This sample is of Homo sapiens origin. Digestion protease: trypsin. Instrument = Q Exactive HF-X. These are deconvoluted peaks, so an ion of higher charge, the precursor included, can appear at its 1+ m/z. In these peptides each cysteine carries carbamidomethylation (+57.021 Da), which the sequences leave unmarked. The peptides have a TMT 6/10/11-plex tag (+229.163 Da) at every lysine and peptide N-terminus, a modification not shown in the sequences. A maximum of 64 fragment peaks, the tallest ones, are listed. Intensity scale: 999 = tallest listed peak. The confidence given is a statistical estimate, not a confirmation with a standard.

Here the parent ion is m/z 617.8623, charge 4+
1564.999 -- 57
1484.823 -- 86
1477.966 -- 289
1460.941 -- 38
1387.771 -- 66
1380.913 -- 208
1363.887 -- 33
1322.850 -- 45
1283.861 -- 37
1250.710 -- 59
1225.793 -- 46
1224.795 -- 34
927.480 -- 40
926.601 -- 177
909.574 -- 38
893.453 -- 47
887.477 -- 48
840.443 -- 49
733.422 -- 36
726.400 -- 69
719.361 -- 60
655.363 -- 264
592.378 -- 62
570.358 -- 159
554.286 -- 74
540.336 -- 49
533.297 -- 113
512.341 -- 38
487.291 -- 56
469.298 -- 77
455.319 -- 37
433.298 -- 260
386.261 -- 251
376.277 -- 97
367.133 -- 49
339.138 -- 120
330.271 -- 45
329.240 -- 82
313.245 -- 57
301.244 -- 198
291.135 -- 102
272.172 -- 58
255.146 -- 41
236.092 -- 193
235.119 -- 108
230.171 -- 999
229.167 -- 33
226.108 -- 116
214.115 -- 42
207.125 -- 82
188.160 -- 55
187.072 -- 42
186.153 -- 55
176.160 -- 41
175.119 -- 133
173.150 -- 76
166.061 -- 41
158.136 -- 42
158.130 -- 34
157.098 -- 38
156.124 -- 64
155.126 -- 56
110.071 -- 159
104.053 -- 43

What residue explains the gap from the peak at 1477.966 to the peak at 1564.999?
Gap 87.033: serine (S), residue mass 87.032.

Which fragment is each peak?
104.053 is imm(M) | 175.119 is y1+ | 230.171 is intact tag | 255.146 is y2-NH3+ | 272.172 is y2+ | 301.244 is a1+ | 329.240 is b1+ | 386.261 is b2+ | 469.298 is b3-CH4SO+ | 533.297 is b3+ | 540.336 is b4-CH4SO+ | 655.363 is b5-CH4SO+ | 719.361 is b5+ | 726.400 is b6-CH4SO+ | 840.443 is b7-CH4SO+ | 909.574 is y6-NH3+ | 926.601 is y6+ | 927.480 is b8-CH4SO+ | 1283.861 is y7+ | 1363.887 is y8-NH3+ | 1380.913 is y8+ | 1460.941 is y9-NH3+ | 1477.966 is y9+ | 1564.999 is y10+

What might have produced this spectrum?
VGM[+15.9949]ADANSPPKPLSKPR, 0.99

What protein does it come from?
DNA (cytosine-5)-methyltransferase 1 (DNMT1, P26358), residues 120 to 136.

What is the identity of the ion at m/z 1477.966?
mz=1477.966; ion=y9+; description=the last 9 residues (PPKPLSKPR), charge 1+

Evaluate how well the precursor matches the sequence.
By calculation the m/z is 617.8620, which means an error of +0.5 ppm.

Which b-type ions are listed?
b1, b2, b3 and b5.